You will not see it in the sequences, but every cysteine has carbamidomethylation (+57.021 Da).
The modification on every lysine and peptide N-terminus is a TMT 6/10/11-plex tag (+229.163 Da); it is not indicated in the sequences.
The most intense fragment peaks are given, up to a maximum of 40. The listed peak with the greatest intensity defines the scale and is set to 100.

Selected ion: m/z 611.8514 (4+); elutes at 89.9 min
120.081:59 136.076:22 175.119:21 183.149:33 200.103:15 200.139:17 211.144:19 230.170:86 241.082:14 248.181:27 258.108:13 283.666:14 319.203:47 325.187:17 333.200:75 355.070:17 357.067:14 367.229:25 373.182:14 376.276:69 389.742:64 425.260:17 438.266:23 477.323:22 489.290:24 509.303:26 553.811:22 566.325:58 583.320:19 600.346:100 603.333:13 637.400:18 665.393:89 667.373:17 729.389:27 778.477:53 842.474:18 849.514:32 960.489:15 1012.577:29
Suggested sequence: HAAGVLAQENLVGLLEPINTR [99%]
Modifications: only the fixed ones
Formula: C105[13C]4H183N30[15N]O32
Calculated mass: 2443.3750 Da
Backbone bonds with an ion: 15 of 20
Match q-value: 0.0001
Protein match: Putative hydroxypyruvate isomerase (Hyi, Q8R1F5)
Position in protein: 135-155
Taxon: Mus musculus
Peak identities: 175.119 y1+; 183.149 int(PI-CO); 200.103 int(AQ); 211.144 int(PI); 230.170 intact tag; 258.108 int(QE); 283.666 b4++; 325.187 int(PIN); 333.200 b5++; 367.229 b1+; 373.182 y3-NH3+; 389.742 b6++; 425.260 b7++; 438.266 b2+; 489.290 b8++; 509.303 b3+; 553.811 b9++; 566.325 b4+; 583.320 y5-NH3+; 600.346 y5+; 637.400 a5+; 665.393 b5+; 667.373 b11++; 729.389 y6+; 778.477 b6+; 842.474 y7+; 849.514 b7+; 1012.577 y9+

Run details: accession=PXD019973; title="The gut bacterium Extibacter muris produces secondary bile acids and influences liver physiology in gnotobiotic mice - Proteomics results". Material from Mus musculus was analysed. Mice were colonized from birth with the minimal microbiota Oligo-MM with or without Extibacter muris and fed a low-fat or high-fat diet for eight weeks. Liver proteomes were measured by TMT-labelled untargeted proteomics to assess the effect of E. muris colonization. Proteolysis: trypsin. Mass spectrometer used: Q Exactive HF.